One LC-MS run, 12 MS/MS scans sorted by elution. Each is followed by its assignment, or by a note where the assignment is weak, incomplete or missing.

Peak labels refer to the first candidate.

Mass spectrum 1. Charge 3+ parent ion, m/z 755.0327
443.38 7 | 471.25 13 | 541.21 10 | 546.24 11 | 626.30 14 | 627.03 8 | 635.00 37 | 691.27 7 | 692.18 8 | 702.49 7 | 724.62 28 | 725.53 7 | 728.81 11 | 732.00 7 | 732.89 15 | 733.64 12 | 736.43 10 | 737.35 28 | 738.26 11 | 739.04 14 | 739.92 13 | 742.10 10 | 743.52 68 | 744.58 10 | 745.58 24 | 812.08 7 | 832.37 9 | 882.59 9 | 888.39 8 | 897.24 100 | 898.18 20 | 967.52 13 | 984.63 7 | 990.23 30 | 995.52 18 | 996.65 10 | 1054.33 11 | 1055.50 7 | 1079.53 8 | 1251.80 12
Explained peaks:
546.24 y6
702.49 y7
888.39 y9
635.00 y13++
812.08 y17++
897.24 y19++
990.23 y21++
471.25 b5
882.59 b10
995.52 b11
984.63 y10-NH3
443.38 a5
967.52 a11
996.65 b11 M+1
Putative peptide: GARGEP(ox)GPSGLP(ox)GPP(ox)GERGGP(ox)GSR
Posterior probability: 35%
Other candidates: other (prob. 65%)
Observed mass: 2262.076 Da

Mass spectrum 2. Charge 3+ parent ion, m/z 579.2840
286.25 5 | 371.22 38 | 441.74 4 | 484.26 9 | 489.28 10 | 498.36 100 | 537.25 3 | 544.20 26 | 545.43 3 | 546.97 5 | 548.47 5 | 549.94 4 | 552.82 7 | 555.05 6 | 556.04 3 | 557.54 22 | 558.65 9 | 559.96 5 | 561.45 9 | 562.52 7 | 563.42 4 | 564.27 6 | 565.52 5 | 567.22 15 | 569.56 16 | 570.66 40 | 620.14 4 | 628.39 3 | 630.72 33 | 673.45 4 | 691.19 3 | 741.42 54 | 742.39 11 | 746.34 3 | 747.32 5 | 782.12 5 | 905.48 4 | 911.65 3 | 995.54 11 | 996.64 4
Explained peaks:
628.39 y6
741.42 y7
371.22 y7++
911.65 y9
548.47 y11++
441.74 b10++
995.54 b11
498.36 b11++
567.22 b6-NH3
489.28 b11-H2O++
742.39 y7 M+1
996.64 b11 M+1
Putative peptide: GARGEP(ox)GPSGLP(ox)GPP(ox)GER
Posterior probability: 35%
Other candidates: other (prob. 65%)
Observed mass: 1734.830 Da

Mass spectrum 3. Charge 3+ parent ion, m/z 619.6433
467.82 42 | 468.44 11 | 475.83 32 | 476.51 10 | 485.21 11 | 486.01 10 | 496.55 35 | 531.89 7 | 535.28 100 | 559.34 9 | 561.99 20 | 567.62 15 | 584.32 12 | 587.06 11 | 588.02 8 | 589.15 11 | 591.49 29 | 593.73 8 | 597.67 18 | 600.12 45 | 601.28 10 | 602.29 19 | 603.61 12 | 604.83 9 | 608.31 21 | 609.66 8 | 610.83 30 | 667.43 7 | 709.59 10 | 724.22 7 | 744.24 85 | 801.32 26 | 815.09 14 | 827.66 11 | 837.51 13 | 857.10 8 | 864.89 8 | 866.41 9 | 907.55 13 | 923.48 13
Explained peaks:
667.43 y7
724.22 y8
837.51 y9
467.82 y10++
496.55 y11++
531.89 y12++
589.15 y13++
709.59 y16++
866.41 b10
923.48 b11
567.62 b13++
827.66 b19++
Putative peptide: VGP(ox)P(ox)GPSGNAGPP(ox)GPP(ox)GPVGK
Posterior probability: 20%
Other candidates: VGPP(ox)GP(ox)SGNAGPP(ox)GPP(ox)GPVGK (prob. 10%); other (prob. 70%)
Observed mass: 1855.908 Da

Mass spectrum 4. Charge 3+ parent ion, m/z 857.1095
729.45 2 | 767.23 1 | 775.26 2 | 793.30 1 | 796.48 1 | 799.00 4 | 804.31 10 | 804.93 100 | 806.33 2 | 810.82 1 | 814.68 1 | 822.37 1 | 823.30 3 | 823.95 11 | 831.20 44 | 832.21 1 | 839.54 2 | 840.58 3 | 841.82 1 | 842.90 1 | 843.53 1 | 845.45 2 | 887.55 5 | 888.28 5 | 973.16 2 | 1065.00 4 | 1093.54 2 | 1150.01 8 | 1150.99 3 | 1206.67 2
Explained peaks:
887.55 y19++
804.31 y26+++
Putative peptide: TGP(ox)P(ox)GPSGIAGPP(ox)GPP(ox)GAAGKEGIRGPR
Posterior probability: 20%
Other candidates: TGPP(ox)GP(ox)SGIAGPP(ox)GPP(ox)GAAGKEGIRGPR (prob. 5%); other (prob. 75%)
Observed mass: 2568.307 Da

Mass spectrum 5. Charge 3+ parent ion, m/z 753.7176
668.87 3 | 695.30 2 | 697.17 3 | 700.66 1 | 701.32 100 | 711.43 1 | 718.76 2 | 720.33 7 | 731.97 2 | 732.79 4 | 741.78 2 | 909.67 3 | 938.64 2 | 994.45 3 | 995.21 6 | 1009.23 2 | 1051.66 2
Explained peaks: no assignments
Putative peptide: not identified
Observed mass: 2258.131 Da

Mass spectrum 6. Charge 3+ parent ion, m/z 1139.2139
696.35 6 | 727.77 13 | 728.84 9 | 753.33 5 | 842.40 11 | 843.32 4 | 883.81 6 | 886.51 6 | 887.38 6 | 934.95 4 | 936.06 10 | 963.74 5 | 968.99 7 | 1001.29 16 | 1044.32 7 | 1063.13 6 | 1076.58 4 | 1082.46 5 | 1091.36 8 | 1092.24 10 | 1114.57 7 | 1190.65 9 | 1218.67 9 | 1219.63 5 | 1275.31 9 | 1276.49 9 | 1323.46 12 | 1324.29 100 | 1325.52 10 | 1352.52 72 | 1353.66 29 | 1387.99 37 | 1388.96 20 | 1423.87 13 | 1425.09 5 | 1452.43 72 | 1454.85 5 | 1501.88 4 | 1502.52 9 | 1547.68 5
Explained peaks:
1114.57 y12
1454.85 y16
886.51 y19++
934.95 y20++
963.74 y21++
1091.36 y24++
1218.67 y27++
1275.31 y28++
1352.52 y30++
1387.99 y31++
1001.29 y34+++
1547.68 b19
696.35 b9-NH3
753.33 b10-NH3
727.77 y24+++ or y16++
Putative peptide: GNDGAVGAAGPP(ox)GPTGPTGPP(ox)GFP(ox)GAVGAKGEAGP(ox)QGAR
Posterior probability: 35%
Other candidates: other (prob. 65%)
Observed mass: 3414.620 Da

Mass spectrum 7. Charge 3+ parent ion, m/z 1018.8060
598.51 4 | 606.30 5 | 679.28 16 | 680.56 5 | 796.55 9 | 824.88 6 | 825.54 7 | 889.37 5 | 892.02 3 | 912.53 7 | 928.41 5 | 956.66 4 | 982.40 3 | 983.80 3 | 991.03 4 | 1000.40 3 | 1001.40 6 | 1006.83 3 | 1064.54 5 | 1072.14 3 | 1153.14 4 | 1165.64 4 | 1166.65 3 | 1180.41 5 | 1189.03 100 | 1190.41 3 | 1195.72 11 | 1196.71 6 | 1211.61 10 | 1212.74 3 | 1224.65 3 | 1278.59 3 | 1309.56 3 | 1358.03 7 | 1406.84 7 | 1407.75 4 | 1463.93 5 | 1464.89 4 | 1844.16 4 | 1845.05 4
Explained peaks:
912.53 y10
1211.61 y13
606.30 y13++
796.55 y17++
824.88 y18++
991.03 y21++
1189.03 y25++
1358.03 y29++
679.28 b8
1278.59 b14
1406.84 b15
1463.93 b16
1072.14 b23++
1212.74 y13 M+1
1407.75 b15 M+1
1464.89 b16 M+1
Putative peptide: GLP(ox)GPP(ox)GAP(ox)GPQGFQGPPGEP(ox)GEPGGSGPMGPR
Posterior probability: 25%
Other candidates: GLP(ox)GPP(ox)GAP(ox)GPQGFQGPPGEPGEP(ox)GGSGPMGPR (prob. 10%); other (prob. 65%)
Observed mass: 3053.396 Da

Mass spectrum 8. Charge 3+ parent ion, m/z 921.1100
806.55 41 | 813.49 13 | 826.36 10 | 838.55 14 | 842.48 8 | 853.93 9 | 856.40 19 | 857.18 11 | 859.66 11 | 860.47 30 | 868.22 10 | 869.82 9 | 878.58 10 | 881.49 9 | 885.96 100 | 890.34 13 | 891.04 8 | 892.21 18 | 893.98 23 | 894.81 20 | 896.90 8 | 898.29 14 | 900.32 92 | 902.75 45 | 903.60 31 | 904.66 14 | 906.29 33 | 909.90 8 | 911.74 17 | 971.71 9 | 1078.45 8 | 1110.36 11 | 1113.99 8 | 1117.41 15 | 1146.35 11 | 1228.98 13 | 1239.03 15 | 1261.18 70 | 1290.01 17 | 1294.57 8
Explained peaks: no assignments
Putative peptide: unknown
Observed mass: 2760.308 Da

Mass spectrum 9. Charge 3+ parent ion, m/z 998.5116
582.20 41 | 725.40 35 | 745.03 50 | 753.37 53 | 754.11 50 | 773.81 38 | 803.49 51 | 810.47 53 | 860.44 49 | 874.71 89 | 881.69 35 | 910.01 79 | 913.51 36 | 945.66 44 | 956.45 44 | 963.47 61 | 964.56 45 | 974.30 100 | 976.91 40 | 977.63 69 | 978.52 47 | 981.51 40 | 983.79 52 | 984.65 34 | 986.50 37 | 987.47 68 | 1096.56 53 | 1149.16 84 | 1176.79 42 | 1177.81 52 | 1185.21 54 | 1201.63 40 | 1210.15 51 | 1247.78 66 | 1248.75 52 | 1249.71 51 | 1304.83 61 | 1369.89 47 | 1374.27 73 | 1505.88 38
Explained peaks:
803.49 y7
1176.79 y10
1247.78 y11
745.03 y13++
963.47 b8
753.37 b13++
974.30 b17++
964.56 b8 M+1
Putative peptide: (cam)-KALQEAHQQALDDLQAEEDKVNTLTK
Posterior probability: 20%
Other candidates: K(cam)ALQEAHQQALDDLQAEEDKVNTLTK (prob. 10%); other (prob. 70%)
Observed mass: 2992.513 Da

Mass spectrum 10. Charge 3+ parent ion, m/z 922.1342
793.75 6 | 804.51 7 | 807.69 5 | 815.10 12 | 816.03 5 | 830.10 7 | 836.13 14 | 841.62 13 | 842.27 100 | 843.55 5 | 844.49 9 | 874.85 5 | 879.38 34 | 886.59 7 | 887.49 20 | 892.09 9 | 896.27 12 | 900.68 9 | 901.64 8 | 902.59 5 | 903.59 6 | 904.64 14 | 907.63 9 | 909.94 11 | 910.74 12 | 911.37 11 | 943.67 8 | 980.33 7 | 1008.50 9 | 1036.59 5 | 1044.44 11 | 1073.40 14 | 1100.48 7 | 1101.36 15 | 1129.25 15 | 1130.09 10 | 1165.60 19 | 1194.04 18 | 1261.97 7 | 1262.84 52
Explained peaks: no assignments
Putative peptide: none found
Observed mass: 2763.381 Da

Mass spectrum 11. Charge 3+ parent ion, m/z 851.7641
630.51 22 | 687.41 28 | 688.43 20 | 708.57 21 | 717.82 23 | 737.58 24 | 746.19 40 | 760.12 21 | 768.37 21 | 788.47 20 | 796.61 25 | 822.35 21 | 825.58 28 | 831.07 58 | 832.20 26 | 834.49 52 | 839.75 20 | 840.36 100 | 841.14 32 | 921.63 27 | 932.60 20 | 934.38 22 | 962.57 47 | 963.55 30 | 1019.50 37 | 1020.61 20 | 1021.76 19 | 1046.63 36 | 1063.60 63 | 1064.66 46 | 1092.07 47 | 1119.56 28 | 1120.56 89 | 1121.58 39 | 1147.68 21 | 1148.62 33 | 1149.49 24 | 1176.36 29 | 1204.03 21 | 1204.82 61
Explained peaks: no assignments
Putative peptide: no confident match
Observed mass: 2552.270 Da

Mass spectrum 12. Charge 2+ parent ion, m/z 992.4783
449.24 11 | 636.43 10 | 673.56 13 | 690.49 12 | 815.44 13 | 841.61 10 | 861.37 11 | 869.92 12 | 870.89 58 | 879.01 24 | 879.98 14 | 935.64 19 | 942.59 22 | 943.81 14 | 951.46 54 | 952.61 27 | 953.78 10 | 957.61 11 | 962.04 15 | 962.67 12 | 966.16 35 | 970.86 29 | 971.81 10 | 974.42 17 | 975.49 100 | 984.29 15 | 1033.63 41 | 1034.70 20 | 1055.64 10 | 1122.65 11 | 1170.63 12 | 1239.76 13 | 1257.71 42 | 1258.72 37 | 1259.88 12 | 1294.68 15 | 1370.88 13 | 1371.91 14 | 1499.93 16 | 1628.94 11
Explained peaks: no assignments
Putative peptide: not identified
Observed mass: 1982.942 Da

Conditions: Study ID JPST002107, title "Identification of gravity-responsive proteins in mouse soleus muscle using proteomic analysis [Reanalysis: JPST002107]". In terms of species, the sample is from Mus musculus. Sample conditions: strain: C57BL/6J; material: soleus muscle; treatment: hindlimb unloading. The digest was prepared with trypsin. Spectrometer: LTQ Orbitrap Elite. Fragment tolerance: 0.5 m/z.